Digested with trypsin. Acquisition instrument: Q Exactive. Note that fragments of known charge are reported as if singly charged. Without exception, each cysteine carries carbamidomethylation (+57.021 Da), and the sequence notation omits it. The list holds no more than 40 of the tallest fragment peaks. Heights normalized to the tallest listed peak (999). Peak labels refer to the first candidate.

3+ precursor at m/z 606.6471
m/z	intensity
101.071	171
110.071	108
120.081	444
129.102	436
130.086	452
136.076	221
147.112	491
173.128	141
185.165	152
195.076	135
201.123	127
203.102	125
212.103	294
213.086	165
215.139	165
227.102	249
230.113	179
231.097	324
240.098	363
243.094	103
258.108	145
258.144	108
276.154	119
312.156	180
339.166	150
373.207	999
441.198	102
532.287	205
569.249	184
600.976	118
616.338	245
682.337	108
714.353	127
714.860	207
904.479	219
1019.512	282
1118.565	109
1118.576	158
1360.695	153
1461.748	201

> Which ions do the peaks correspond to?
a1: 101.071
F immonium: 120.081
y1-H2O: 129.102
y1-NH3: 130.086
y1: 147.112
internal-VT-CO: 173.128
internal-VT: 201.123
internal-TE-CO: 203.102
internal-DP: 213.086
internal-PE: 227.102
a2: 230.113
internal-TE: 231.097
b2-H2O: 240.098
b2: 258.108
y2-H2O: 258.144
y2: 276.154
b3-H2O: 339.166
y3: 373.207
b4-NH3: 441.198
internal-DFLR: 532.287
b5-H2O: 569.249
p-NH3(3+): 600.976
y10(2+): 616.338
b6-H2O: 682.337
b12-H2O(2+): 714.353
b12-NH3(2+): 714.860
y7: 904.479
y8: 1019.512
y9: 1118.576
y11: 1360.695
y12: 1461.748

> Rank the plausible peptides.
QEVTEIVDFLRDPEK
Confidence: high

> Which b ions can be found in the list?
b2.

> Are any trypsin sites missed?
1 altogether: after R11.

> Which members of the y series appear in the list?
y1, y2, y3, y7, y8, y9, y10, y11 and y12.

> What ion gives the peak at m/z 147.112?
The peak at m/z 147.112 comes from y1, that is, the last residue (K), charge 1+.